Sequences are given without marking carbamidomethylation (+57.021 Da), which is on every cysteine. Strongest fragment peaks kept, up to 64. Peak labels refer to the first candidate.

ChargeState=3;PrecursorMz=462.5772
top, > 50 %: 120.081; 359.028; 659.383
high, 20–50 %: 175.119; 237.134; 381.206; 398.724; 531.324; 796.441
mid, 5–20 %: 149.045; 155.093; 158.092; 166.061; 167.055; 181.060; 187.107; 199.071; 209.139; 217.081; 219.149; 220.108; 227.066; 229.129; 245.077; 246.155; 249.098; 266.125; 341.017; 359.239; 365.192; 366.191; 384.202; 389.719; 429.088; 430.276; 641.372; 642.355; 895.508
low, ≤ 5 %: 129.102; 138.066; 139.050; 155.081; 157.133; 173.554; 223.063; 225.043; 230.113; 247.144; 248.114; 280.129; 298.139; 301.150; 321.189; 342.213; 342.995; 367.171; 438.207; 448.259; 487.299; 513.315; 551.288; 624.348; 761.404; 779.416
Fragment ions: y1 +R (175.119); y2 +A (246.155); y3 +I (359.239); y4 +A (430.276); y5 +T (531.324); y6 +Q (659.383); y7 +H (796.441); y7 2+ (398.724); y8 +V (895.508); y8 2+ (448.259); b2 +ED (245.077); y1-NH3 (158.092); y2-NH3 (229.129); y3-NH3 (342.213); y5-H2O (513.315); y6-H2O (641.372); y6-NH3 (642.355); y6-H2O 2+ (321.189); y7-NH3 (779.416); y7-H2O 2+ (389.719); b2-H2O (227.066); a2 (217.081); int(VH-CO) (209.139); int(VF-CO) (219.149); int(QT) (230.113); int(VH) (237.134); int(VF) (247.144); int(HQ) (266.125); int(QTA) (301.150); int(VHQ) (365.192); int(HQT) (367.171); int(FVH) (384.202); int(HQTA) (438.207); imm. F (120.081)
First choice: EDVFVHQTAIAR 0.99
Monoisotopic mass: 1384.7099 Da
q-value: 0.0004
Neutral mass: 1384.710 Da
Order not fixed by the main ion series: E1-D2, V3-F4

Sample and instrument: Protease used: trypsin. The experiment used Orbitrap Fusion as its mass spectrometer.